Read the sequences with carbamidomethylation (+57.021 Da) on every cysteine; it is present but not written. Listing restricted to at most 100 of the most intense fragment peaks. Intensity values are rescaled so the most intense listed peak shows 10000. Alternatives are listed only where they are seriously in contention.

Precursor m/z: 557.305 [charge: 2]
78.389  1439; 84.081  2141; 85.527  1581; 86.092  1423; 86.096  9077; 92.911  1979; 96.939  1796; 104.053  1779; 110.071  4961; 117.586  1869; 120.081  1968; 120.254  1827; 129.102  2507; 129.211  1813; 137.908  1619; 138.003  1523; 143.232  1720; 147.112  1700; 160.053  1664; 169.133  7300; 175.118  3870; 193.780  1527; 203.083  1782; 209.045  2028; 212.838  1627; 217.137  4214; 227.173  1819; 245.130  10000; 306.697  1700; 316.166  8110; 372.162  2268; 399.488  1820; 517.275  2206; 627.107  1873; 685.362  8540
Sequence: LMALPAGNQAK
Chance of being right: 99%
Mods: none
Calculated monoisotopic mass: 1112.6012 Da
Matched intensity: 50%
Protein: Photosynthesis system II assembly factor Ycf48/Hcf136-like domain-containing protein (NITMOv2_1373, A0A0K2GA26)
Location: 455-465
Taxon: Nitrospira moscoviensis
Neutral mass: 1112.595 Da
Stretches of unproven order: L1-M2, P5-A6, G7-A10
Ion assignments: 84.081 (imm(K-NH3)), 86.096 (imm(L/I)), 104.053 (imm(M)), 129.102 (y1-H2O), 147.112 (y1), 203.083 (MA internal), 217.137 (a2), 245.130 (b2), 316.166 (b3), 517.275 (y5), 685.362 (y7)

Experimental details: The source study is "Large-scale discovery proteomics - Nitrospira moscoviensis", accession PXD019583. Sample: Nitrospira moscoviensis. Sample details: run type: fraction series; strain: M-1; genome: NZ_CP011801.1; material: cells; medium: NOB mineral salts medium with nitrite; setting: membrane bioreactor, steady state; extract: soluble protein fraction, high pH reversed-phase fractionated; fraction: high pH fraction 5. Digestion: trypsin. Instrument of acquisition: Q Exactive.